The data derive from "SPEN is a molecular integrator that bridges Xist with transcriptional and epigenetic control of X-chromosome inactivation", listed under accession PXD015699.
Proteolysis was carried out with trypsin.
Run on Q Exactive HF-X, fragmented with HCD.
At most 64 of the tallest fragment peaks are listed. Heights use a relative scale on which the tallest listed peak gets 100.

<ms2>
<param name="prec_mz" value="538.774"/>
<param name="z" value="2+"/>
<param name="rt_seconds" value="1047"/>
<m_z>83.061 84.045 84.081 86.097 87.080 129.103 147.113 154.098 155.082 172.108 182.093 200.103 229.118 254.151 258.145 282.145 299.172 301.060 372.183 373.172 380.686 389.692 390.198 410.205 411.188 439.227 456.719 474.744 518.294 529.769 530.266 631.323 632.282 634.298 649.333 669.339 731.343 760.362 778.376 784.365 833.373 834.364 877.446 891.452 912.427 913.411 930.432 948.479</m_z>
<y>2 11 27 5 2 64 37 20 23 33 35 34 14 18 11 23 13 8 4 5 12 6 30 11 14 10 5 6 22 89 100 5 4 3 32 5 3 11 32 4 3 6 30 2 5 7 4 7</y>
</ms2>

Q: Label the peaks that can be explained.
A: 147.11 is y1+ +K; 390.20 is y3+ +NE; 518.29 is y4+ +K; 649.33 is y5+ +M; 778.38 is y6+ +E; 389.69 is y6++; 877.45 is y7+ +V; 439.23 is y7++; 948.48 is y8+ +A; 474.74 is y8++; 200.10 is b2+ +QA; 299.17 is b3+ +V; 930.43 is b8+; 129.10 is y1-H2O+; 258.15 is y2-H2O+; 373.17 is y3-NH3+; 631.32 is y5-H2O+; 760.36 is y6-H2O+; 380.69 is y6-H2O++; 182.09 is b2-H2O+; 282.15 is b3-NH3+; 410.21 is b4-H2O+; 411.19 is b4-NH3+; 669.34 is b6-H2O+; 784.37 is b7-NH3+; 912.43 is b8-H2O+; 913.41 is b8-NH3+; 456.72 is b8-H2O++; 172.11 is a2+; 529.77 is precursor-H2O++; 530.27 is precursor-NH3++; 229.12 is int. VE; 84.05 is Imm-E-H2O; 84.08 is Imm-K-NH3

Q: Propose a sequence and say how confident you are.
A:
* QAVEMKNEK, very strong, 99%

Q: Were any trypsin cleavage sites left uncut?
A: Cleavage did not occur after K6; the total is 1.

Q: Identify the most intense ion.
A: m/z 530.266 is due to precursor-NH3++, that is, the whole peptide after loss of ammonia.